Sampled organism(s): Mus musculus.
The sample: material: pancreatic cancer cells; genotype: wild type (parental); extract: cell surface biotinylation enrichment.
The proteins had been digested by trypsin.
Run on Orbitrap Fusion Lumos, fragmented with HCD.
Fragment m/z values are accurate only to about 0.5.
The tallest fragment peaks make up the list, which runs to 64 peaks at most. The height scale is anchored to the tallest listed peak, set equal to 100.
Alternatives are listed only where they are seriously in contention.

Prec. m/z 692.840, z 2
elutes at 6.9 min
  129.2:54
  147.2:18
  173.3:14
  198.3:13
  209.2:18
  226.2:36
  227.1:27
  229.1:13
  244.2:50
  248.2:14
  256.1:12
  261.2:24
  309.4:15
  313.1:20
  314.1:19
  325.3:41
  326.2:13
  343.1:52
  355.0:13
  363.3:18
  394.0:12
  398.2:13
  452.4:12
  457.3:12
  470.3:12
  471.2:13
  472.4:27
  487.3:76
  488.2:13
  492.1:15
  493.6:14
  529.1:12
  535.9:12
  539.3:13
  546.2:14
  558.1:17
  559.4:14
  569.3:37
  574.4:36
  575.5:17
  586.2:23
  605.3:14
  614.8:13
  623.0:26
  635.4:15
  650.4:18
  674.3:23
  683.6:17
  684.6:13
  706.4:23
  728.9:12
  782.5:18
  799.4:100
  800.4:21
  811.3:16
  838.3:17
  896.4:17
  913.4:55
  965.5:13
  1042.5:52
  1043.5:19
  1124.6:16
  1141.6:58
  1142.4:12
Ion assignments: 799.4 [y7+] | 487.3 [y4+] | 1141.6 [y10+] | 913.4 [y8+] | 129.2 [y1-H2O+] | 1042.5 [y9+] | 343.1 [b3+] | 244.2 [b2+] | 325.3 [b3-H2O+] | 569.3 [b5-NH3+] | 226.2 [b2-H2O+] | 574.4 [y5+] | 472.4 [b4+] | 261.2 [y2+] | 586.2 [b5+] | 800.4 [y7+ M+1] | 1043.5 [y9+ M+1] | 147.2 [y1+] | 575.5 [y5+ M+1] | 1124.6 [b10+] | 635.4 [y11++] | 488.2 [y4+ M+1] | 457.3 [y8++] | 470.3 [y4-NH3+] | 1142.4 [y10+ M+1]
ID: DKVENPQSPENK
Estimated confidence: 0.99
Other possibilities: none
Molecular formula: C57H93N17O23
Theoretical neutral mass: 1383.6630 Da
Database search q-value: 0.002
Protein match: Cadherin-17 (Cdh17, Q9R100)
Protein positions: 812-823
Protein's organism: Mus musculus